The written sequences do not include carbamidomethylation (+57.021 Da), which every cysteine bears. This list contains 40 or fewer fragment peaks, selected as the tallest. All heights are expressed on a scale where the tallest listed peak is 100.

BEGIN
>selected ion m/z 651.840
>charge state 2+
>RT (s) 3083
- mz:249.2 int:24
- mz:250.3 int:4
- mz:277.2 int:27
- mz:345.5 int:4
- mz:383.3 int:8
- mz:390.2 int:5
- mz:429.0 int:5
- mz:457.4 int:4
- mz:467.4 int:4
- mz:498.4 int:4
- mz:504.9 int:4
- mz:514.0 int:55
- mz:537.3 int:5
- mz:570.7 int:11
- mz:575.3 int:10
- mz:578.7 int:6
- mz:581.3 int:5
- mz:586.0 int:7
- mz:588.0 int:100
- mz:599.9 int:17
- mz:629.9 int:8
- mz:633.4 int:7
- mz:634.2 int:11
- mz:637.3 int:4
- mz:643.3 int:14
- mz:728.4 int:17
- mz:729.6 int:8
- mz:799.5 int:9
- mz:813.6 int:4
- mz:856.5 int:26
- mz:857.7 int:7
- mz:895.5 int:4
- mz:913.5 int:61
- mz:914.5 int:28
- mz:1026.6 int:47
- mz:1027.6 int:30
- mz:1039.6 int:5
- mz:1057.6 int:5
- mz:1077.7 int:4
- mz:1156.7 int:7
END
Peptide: YLLGGAETDHVK, probability 99%
Modified residues: none
Elemental formula: C58H91N15O19
Matched intensity: 67%
Cleavages seen: 10 of 11
Protein: DUF481 domain-containing protein (MXAN_6090, Q1CZE8)
Precursor neutral mass: 1301.665 Da
Specificity: one end was not made by the enzyme
Stretches of unproven order: E7-T8
Annotated peaks: 249.2 is a2, 277.2 is b2, 383.3 is y3, 429.0 is y8²⁺, 457.4 is y9²⁺, 498.4 is y4, 504.9 is y10-H2O²⁺, 514.0 is y10²⁺, 570.7 is y11²⁺, 575.3 is b6, 581.3 is y5-H2O, 728.4 is y6, 729.6 is y6+i, 799.5 is y7, 856.5 is y8, 857.7 is y8+i, 895.5 is y9-H2O, 913.5 is y9, 914.5 is y9+i, 1026.6 is y10, 1027.6 is y10+i, 1039.6 is b10-H2O, 1057.6 is b10, 1156.7 is b11

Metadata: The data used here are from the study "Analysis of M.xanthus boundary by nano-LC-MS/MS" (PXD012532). Organism of origin: Myxococcus xanthus DK 1622. Recorded for this sample: strain: DK1622; material: colony cells from interaction zone; medium: CTT agar (1.5%); pairing: wild type with wild type (non-boundary); genotype: wild type. For digestion, trypsin was used. Instrument: LTQ Orbitrap Velos, CID. Expect fragment mass errors of up to 0.5 m/z.